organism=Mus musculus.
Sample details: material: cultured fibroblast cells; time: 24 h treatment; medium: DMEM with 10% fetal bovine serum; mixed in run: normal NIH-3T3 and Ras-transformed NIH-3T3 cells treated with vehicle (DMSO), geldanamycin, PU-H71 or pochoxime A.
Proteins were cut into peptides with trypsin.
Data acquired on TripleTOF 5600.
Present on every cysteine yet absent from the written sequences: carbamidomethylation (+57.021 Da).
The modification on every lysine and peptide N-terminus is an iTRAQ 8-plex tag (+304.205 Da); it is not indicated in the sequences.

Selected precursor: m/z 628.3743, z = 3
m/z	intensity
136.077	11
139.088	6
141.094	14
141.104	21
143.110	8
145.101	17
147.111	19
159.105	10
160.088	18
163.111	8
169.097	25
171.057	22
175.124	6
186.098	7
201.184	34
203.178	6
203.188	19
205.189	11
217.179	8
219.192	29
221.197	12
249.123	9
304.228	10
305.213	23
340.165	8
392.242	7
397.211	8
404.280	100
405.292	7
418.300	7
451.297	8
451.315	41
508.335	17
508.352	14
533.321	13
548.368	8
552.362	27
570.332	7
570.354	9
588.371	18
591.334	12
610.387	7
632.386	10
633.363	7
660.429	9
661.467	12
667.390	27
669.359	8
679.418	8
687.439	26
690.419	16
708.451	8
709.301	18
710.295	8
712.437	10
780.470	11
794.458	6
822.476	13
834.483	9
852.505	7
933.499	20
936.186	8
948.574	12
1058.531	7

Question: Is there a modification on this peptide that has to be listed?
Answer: Nope.

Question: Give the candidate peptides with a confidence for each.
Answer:
  VPSVFTPAIDTK | 99%

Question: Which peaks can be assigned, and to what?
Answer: 305.213 = intact tag, 404.280 = b1, 451.315 = y1, 552.362 = y2, 570.354 = b3-H2O, 588.371 = b3, 667.390 = y3, 687.439 = b4, 780.470 = y4, 834.483 = y5-NH3, 948.574 = y6

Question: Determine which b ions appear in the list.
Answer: b1, b3 and b4.